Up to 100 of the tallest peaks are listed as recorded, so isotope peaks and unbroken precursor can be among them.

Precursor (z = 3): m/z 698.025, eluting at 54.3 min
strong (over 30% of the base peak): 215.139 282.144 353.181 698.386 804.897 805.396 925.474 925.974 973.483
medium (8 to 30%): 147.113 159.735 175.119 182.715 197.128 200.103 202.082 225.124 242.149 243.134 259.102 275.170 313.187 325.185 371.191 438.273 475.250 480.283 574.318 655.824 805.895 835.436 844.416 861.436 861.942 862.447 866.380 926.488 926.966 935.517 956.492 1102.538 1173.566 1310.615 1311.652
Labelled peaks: 147.113 y1 +K, 275.170 y3 +GA, 475.250 y5 +AE, 574.318 y6 +V, 973.483 y10, 1102.538 y11 +E, 1173.566 y12 +A, 1310.615 y13 +H, 655.824 y13^2+, 804.897 y16^2+ +AQV, 861.436 y17^2+ +I, 925.474 y19^2+ +GA, 243.134 b2 +EI, 371.191 b4 +GA, 225.124 b2-H2O, 282.144 b3-H2O, 353.181 b4-H2O, 215.139 a2, 200.103 int. AQ, 242.149 int. IGA, 313.187 int. IAQ, 805.396 y16^2+ 13C, 805.895 y16^2+ 13C2, 861.942 y17^2+ 13C, 862.447 y17^2+ 13C2, 925.974 y19^2+ 13C
Sequences that fit: {"EIGAIAQVHAENGDLVAEGAK": "very high"}
Modified residues: none
Explained intensity: 70%
Source protein: Dihydropyrimidinase (DPYS, E1BFN6)
Precursor neutral mass: 2091.053 Da

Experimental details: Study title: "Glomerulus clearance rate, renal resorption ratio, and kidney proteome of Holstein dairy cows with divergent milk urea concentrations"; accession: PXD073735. The specimen is from Bos taurus. The protease used was trypsin. Spectrometer: Q Exactive HF.